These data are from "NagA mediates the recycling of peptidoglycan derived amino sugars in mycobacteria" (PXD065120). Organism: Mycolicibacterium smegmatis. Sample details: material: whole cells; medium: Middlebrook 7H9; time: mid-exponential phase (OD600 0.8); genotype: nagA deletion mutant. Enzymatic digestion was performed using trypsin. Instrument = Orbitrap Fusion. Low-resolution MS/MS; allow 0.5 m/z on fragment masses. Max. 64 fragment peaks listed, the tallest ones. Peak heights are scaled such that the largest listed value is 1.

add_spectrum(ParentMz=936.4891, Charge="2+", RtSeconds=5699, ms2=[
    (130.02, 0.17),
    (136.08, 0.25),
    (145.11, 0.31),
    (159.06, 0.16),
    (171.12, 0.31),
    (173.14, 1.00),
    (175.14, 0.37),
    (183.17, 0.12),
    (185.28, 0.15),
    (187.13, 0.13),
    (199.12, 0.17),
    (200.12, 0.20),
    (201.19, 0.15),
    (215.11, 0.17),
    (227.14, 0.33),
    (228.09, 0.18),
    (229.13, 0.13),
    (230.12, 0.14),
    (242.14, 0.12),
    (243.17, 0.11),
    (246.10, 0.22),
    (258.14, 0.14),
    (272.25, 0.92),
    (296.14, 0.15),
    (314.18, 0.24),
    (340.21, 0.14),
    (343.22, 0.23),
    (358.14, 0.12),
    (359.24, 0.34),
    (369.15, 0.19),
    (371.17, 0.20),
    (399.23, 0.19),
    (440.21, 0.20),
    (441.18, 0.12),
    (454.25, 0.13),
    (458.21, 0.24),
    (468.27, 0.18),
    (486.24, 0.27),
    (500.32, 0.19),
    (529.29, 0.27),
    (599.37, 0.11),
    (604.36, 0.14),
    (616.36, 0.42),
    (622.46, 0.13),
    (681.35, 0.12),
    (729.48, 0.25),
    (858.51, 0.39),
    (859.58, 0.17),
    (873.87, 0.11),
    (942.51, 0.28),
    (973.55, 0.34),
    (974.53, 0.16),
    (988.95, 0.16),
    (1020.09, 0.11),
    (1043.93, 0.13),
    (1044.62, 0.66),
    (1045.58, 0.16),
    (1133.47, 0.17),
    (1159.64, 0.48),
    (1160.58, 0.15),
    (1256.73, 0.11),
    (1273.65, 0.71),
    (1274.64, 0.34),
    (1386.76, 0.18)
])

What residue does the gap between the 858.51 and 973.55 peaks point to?
The separation is 115.04, consistent with aspartate (D) at residue mass 115.03.

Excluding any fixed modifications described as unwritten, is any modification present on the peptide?
The answer is no.

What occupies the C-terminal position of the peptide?
That is arginine (R).

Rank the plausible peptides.
TAVVDLNDADELSAVIAR
Match confidence: very strong
Runners-up: none

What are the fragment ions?
175.14 [y1] | 246.10 [y2] | 359.24 [y3] | 529.29 [y5] | 616.36 [y6] | 729.48 [y7] | 858.51 [y8] | 973.55 [y9] | 1044.62 [y10] | 1159.64 [y11] | 1273.65 [y12] | 1386.76 [y13] | 173.14 [b2] | 272.25 [b3] | 371.17 [b4] | 486.24 [b5] | 599.37 [b6] | 440.21 [y4-H2O] | 468.27 [b5-H2O] | 145.11 [a2] | 343.22 [a4] | 458.21 [y4 or a5] | 859.58 [y8 M+1] | 974.53 [y9 M+1] | 1045.58 [y10 M+1] | 1160.58 [y11 M+1] | 1274.64 [y12 M+1]

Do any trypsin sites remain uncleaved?
Count: 0.

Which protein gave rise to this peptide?
Phosphoribosylglycinamide formyltransferase 2 Purt (purT, I7F6L3), residues 139 to 156.

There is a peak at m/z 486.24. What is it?
At m/z 486.24: b5, corresponding to the first 5 residues (TAVVD), charge 1+.

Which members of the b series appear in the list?
b2, b3, b4, b5 and b6.